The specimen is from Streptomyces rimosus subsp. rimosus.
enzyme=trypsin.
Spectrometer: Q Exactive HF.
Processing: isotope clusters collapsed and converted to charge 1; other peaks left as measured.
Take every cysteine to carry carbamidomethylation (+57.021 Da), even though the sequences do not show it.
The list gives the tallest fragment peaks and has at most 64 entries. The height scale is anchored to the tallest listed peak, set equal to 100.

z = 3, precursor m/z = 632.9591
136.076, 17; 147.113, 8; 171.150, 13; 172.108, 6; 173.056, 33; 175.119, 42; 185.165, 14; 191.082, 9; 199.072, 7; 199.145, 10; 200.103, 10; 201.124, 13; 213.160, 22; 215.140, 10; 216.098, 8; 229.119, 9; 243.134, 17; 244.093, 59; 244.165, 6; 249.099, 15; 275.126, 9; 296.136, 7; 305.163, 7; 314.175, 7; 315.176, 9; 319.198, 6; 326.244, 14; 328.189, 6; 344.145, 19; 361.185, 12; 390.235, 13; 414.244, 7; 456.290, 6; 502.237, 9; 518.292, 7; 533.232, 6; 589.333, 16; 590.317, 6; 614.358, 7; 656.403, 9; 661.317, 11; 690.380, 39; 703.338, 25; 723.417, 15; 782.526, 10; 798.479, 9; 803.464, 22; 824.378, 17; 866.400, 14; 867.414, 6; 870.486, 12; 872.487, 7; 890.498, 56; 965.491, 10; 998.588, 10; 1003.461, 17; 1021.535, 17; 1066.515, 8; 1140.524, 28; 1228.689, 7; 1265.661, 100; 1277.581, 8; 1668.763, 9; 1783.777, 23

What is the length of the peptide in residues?
Its length is 16 residues.

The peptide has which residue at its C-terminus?
R (arginine).

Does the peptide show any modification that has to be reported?
Nope.

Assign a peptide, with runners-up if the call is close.
- IDDLYHHHYGIGDADR - near certain

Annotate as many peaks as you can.
136.076 (imm Y); 175.119 (y1); 201.124 (a2); 229.119 (b2); 244.093 (int. GDA); 344.145 (b3); 361.185 (y3); 502.237 (y9^2+); 533.232 (y5); 703.338 (y7); 866.400 (y8); 1003.461 (y9); 1140.524 (y10); 1277.581 (y11); 1668.763 (y14); 1783.777 (y15)

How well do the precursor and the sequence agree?
Theoretical m/z 632.9590; mass error +0.2 ppm.

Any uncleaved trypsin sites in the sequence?
The peptide contains none.